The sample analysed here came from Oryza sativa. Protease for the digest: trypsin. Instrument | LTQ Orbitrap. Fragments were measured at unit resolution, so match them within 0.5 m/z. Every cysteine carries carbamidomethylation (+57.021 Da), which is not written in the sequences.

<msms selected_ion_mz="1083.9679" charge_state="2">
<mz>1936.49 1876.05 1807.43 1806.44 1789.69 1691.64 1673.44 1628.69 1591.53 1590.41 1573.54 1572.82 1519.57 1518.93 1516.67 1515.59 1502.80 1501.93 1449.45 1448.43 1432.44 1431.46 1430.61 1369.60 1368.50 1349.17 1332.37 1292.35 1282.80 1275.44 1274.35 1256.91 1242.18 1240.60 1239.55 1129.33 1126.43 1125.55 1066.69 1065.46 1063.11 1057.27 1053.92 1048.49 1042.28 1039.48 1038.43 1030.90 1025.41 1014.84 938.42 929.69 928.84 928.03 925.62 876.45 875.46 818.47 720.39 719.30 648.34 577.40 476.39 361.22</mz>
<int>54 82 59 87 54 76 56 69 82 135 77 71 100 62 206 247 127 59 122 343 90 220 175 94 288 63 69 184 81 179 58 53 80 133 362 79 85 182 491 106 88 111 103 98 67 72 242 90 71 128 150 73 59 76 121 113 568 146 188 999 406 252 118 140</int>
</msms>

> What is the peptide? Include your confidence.
- YQSCLFENSYGVAATDEGR	confident

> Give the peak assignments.
361.22 -> y3 or b3-H2O, 476.39 -> y4, 577.40 -> y5, 648.34 -> y6, 719.30 -> y7, 720.39 -> y7 isotope, 818.47 -> y8, 875.46 -> y9, 876.45 -> y9 isotope, 938.42 -> y17++, 1025.41 -> b8-NH3, 1038.43 -> y10, 1039.48 -> y10 isotope, 1042.28 -> b8, 1125.55 -> y11, 1126.43 -> y11 isotope, 1129.33 -> b9, 1239.55 -> y12, 1240.60 -> y12 isotope, 1274.35 -> b10-H2O, 1275.44 -> b10-NH3, 1292.35 -> b10, 1332.37 -> b11-NH3, 1368.50 -> y13, 1369.60 -> y13 isotope, 1430.61 -> b12-H2O, 1431.46 -> b12-NH3, 1432.44 -> b12-NH3 isotope, 1448.43 -> b12, 1449.45 -> b12 isotope, 1515.59 -> y14, 1516.67 -> y14 isotope, 1519.57 -> b13, 1572.82 -> b14-H2O, 1573.54 -> b14-NH3, 1628.69 -> y15, 1691.64 -> b15, 1789.69 -> b16-NH3

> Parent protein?
Dem protein (Os02g0178500, A3A3R8), residues 190 to 208.

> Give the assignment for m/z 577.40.
Ion: y5. m/z: 577.40. Corresponds to the last 5 residues (TDEGR), charge 1+.

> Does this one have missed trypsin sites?
Zero.

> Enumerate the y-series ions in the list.
y4, y5, y6, y7, y8, y9, y10, y11, y12, y13, y14, y15 and y17.